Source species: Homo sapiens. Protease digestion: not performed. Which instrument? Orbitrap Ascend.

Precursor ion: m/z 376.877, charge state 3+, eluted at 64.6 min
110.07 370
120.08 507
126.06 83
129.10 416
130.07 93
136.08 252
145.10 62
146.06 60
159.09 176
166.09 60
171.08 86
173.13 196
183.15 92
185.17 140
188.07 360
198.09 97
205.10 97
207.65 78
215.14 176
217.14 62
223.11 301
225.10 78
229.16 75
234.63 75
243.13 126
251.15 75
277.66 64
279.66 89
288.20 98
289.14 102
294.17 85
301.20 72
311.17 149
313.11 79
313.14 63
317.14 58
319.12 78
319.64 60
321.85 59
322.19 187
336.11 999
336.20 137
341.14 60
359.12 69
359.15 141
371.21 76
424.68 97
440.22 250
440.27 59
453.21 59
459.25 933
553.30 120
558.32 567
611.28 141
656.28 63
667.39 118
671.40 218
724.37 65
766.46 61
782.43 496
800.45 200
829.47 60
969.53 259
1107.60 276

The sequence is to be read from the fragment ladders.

Precursor m/z = 376.877, charge = 3+, neutral mass = 1127.609 Da.

Beginning at water plus a proton (19.018), read the y ions from the C-terminus:
y1 166.09: +147.07 = F
y2 322.19: +156.10 = R
y3 459.25: +137.06 = H
y4 558.32: +99.07 = V
y5 671.40: +113.08 = L/I
y6 800.45: +129.05 = E
Spacing between the final y ion and MH+: 328.17 = a gap (residues unknown)

That gives [328.17 Da]ELVHRF; these steps do not settle the rest. Any L could be I.

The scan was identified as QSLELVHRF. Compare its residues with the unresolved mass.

The gap of 328.17 is QSL, calculated 328.175.
The peptide's calculated mass is 1127.609 Da.

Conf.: firm, 99%
What each peak is: 110.07 [imm H] | 120.08 [imm F] | 166.09 [y1] | 198.09 [b2-H2O] | 215.14 [internal LE-CO] | 243.13 [internal LE] | 279.66 [y4 2+] | 294.17 [internal HR] | 311.17 [b3-H2O] | 322.19 [y2] | 336.20 [y5 2+] | 371.21 [p-NH3 3+] | 440.22 [b4-H2O] | 459.25 [y3] | 553.30 [b5-H2O] | 558.32 [y4] | 671.40 [y5] | 782.43 [y6-H2O] | 800.45 [y6]